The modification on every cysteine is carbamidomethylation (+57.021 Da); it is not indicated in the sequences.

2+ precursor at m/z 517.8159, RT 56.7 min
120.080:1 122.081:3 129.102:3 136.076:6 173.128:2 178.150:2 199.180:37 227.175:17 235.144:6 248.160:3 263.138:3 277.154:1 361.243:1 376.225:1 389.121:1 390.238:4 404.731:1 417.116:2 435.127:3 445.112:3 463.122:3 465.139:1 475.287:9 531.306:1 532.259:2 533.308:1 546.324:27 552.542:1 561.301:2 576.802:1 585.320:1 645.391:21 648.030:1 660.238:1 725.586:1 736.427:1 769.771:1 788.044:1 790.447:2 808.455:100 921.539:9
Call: LIYVAGGLTK
Probability correct: 99%
Modifications: none | Chemical formula: C49H83N11O13 | Calculated mass: 1033.6172 Da | Precursor mass error: +0.1 ppm | Source protein: Kelch-like protein 24 (KLHL24, Q6TFL4) | Order not fixed by the main ion series: T9-K10
Fragment assignments: 808.46 [y8] | 199.18 [a2] | 546.32 [y6] | 645.39 [y7] | 227.18 [b2] | 921.54 [y9] | 475.29 [y5] | 235.14 [int. YV-CO] | 136.08 [immonium Y] | 390.24 [b3] | 129.10 [y1-H2O] | 263.14 [int. YV] | 248.16 [y2] | 790.45 [y8-H2O] | 277.15 [int. IY] | 404.73 [y8^2] | 361.24 [y3] | 376.23 [int. IYV]

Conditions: Species sampled: Homo sapiens. Data were acquired on peptides that had not been treated with a protease. Data acquired on Orbitrap Fusion Lumos.